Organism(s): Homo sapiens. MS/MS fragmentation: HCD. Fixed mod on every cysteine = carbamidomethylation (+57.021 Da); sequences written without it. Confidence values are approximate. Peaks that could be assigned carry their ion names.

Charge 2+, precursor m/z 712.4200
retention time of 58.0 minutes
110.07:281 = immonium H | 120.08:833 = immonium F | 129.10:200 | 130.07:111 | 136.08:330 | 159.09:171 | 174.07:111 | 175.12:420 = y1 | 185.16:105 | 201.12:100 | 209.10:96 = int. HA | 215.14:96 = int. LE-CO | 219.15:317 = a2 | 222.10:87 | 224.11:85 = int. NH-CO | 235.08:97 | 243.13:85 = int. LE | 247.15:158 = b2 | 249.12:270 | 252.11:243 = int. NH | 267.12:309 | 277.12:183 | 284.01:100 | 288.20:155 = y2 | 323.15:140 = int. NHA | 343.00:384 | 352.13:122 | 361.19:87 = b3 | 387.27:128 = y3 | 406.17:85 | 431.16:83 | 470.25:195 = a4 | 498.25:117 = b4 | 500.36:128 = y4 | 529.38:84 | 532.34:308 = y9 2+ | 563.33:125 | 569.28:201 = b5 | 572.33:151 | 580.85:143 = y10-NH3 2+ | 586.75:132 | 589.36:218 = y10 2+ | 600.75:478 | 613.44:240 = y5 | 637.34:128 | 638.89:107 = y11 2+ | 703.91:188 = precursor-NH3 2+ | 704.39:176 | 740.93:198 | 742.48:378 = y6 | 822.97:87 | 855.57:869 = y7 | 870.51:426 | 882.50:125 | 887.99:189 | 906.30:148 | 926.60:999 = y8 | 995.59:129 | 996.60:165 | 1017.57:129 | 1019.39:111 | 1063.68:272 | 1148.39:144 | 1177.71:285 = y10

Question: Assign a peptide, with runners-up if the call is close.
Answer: FVNHALELLVIR (0.90)

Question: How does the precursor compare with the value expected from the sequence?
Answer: Calc. m/z 712.4246, error -6.5 ppm.

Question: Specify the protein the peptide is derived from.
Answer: Guanylate cyclase soluble subunit beta-1 (GUCY1B1, Q02153), residues 4 to 15.

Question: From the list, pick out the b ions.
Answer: b2, b3, b4 and b5.